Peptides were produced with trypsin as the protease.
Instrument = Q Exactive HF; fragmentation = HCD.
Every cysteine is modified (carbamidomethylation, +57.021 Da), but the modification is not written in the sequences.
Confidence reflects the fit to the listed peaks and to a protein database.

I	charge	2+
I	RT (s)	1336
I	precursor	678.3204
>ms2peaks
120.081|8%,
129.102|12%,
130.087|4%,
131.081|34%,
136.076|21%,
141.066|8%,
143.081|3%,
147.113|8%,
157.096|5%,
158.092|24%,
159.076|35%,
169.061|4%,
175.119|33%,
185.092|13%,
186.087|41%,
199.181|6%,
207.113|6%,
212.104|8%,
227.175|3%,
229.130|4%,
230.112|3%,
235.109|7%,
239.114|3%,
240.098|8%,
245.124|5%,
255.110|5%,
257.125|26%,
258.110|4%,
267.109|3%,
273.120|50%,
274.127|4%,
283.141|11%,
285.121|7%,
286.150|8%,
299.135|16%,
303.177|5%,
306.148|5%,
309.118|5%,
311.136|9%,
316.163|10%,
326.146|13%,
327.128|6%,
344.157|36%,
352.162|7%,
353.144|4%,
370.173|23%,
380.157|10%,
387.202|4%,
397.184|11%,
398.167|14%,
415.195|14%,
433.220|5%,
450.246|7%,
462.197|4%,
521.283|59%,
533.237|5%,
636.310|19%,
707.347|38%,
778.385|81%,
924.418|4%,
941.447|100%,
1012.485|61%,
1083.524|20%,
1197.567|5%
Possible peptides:
- SANAAYAADAFQR (99%)
Elemental formula: C58H86N18O20; Explained intensity: 82%; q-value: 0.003; Neutral mass: 1354.626 Da; Termini: one end was not made by the enzyme; Order not shown by the fragments: S1-A2
Fragment matches:
mz,ion
120.081,immonium F
131.081,a2
136.076,immonium Y
141.066,b2-18
143.081,int(AA)
158.092,y1-17
159.076,b2
175.119,y1
186.087,int(AN)
207.113,int(AY-28)
235.109,int(AY)
245.124,a3
255.110,b3-18
257.125,int(ANA)
258.110,int(AAD)
273.120,b3
286.150,y2-17
303.177,y2
306.148,int(AAY)
316.163,a4
326.146,b4-18
327.128,b4-17
344.157,b4
387.202,a5
397.184,b5-18
398.167,b5-17
415.195,b5
433.220,y3-17
450.246,y3
462.197,int(DAFQ)
521.283,y4
636.310,y5
707.347,y6
778.385,y7
924.418,y8-17
941.447,y8
1012.485,y9
1083.524,y10
1197.567,y11